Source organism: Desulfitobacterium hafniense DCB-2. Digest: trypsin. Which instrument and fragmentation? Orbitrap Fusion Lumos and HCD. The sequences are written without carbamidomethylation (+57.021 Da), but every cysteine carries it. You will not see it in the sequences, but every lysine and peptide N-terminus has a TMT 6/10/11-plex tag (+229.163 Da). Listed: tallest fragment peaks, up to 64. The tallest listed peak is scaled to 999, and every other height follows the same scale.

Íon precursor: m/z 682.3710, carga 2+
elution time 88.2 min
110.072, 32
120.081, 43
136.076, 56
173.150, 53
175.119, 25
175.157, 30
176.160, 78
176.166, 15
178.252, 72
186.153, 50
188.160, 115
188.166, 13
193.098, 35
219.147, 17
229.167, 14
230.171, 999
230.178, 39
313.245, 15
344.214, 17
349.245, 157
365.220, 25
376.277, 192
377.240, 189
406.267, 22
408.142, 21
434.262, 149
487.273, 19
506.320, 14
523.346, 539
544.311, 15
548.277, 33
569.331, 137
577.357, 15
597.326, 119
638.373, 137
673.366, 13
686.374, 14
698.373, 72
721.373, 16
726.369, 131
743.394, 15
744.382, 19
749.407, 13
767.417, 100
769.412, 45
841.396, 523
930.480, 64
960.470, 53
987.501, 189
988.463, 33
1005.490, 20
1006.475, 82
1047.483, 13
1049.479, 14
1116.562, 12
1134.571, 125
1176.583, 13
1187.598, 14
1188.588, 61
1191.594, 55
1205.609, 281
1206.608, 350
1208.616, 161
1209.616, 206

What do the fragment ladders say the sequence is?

The neutral mass is 1362.727 Da for the 2+ precursor at m/z 682.3710.

y ions: C-terminus first, starting mass water plus a proton (19.018):
y1 376.277: +357.259 = K(+229.16)
y2 523.346: +147.069 = F
y3 638.373: +115.027 = D
y4 767.417: +129.044 = E
y5 930.480: +163.063 = Y
y6 987.501: +57.021 = G
Last y ion to whole peptide (MH+): 376.23 = F with the terminal +229.16

Start at 1.007 (a proton) and follow the b series from the N-terminus:
b1 377.240: +376.233 = F with the terminal +229.16
b2 434.262: +57.022 = G
b3 597.326: +163.064 = Y
b4 726.369: +129.043 = E
b5 841.396: +115.027 = D
b6 988.463: +147.067 = F
Step from the last b ion to MH+ less water: 357.26 = K(+229.16)

The match is FGYEDFK (calculated mass 1362.723 Da).

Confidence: 0.99
Interpreted peaks:
imm. F 120.081
imm. Y 136.076
tag ion 230.171
a1 349.245
y1 376.277
b1 377.240
a2 406.267
internal-YED 408.142
b2 434.262
y2-17 506.320
y2 523.346
a3 569.331
b3 597.326
y3 638.373
prec-18(2+) 673.366
a4 698.373
b4 726.369
y4-18 749.407
y4 767.417
b5 841.396
y5 930.480
a6 960.470
y6 987.501
b6 988.463